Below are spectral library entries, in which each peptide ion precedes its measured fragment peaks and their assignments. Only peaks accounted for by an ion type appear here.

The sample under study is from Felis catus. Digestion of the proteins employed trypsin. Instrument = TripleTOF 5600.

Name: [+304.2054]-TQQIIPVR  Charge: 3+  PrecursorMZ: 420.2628
101.072 131 imm Q
175.120 955 y1
257.163 166 y2-17
274.188 125 y2
354.213 361 y3-17
371.242 999 y3
406.259 262 b1
423.297 125 internal IIPV
467.300 122 y4-17
484.332 343 y4
597.413 333 y5
634.377 80 a3
662.368 220 b3
725.470 101 y6
Posterior probability: 0.99

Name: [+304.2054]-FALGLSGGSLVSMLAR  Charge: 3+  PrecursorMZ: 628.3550
143.117 99 internal LG-28
145.060 76 internal SG
157.134 43 internal AL-28
158.092 117 y1-17
171.112 89 internal LG
173.128 83 internal LS-28
175.118 334 y1
185.128 54 internal AL
187.109 41 internal VS
191.083 45 internal SM-28
201.122 80 internal LS
202.082 88 internal SGG
219.079 75 internal SM
229.128 87 y2-17
240.135 93 internal GLS-18
246.155 91 y2
258.144 49 internal GLS
289.114 42 internal SGGS
332.161 89 internal SML
342.212 92 y3-17
359.241 103 y3
424.291 79 a1
452.277 782 b1
490.275 94 y4
495.321 102 a2
523.315 999 b2
539.296 130 y11(2+)
577.312 838 y5
608.413 65 a3
636.402 316 b3
676.381 653 y6
693.422 724 b4
789.473 108 y7
806.521 92 b5
876.492 65 y8
933.507 97 y9
990.537 169 y10
1076.590 52 b9-18
1077.558 240 y11
Posterior probability: 0.99

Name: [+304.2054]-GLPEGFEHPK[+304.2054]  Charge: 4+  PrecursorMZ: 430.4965
102.056 13 imm E
110.072 289 imm H
284.125 68 internal PEG
305.212 150 intact tag
316.130 20 internal EGF-18
334.137 16 internal EGF
334.240 17 a1
362.233 999 b1
414.178 15 internal FEH
447.321 210 a2
451.315 206 y1
471.195 22 internal GFEH
475.317 178 b2
530.359 18 y2-18
548.372 61 y2
667.419 14 y3-18
685.431 23 y3
1018.553 35 y6
1129.601 24 y7-18
1147.614 25 y7
1244.646 15 y8
Posterior probability: 0.99

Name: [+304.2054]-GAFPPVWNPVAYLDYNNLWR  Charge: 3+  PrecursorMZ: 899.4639
136.074 223 imm Y
159.090 469 imm W
169.132 213 internal PV-28
175.117 158 y1
197.127 173 internal PV
235.104 44 internal AY
268.164 134 internal PVA
300.165 50 internal LW
305.208 93 intact tag
311.168 46 internal NPV
344.170 84 y2-17
361.198 101 y2
362.228 143 b1
405.270 143 a2
431.225 39 internal PVAY
433.267 554 b2
474.275 56 y3
480.258 54 internal PPVW
552.348 147 a3
571.292 40 y4-17
580.331 999 b3
588.316 242 y4
677.394 77 b4
845.513 87 a6
865.424 184 y6
873.516 425 b6
980.462 44 y7
1059.575 34 b7
1093.522 105 y8
1173.646 65 b8
1256.583 37 y9
Posterior probability: 0.99

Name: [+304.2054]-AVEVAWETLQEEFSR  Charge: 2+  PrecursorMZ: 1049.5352
159.090 229 imm W
175.119 220 y1
300.156 84 internal EVA
348.250 109 a1
376.245 999 b1
447.315 124 a2
475.318 412 b2
538.265 166 y4
604.352 327 b3
685.420 318 b4-18
703.427 340 b4
774.464 377 b5
1009.499 266 y8
1089.582 106 b7
1138.535 179 y9
1324.595 164 y10
1395.655 291 y11
1414.740 81 b10-17
1494.734 277 y12
Posterior probability: 0.99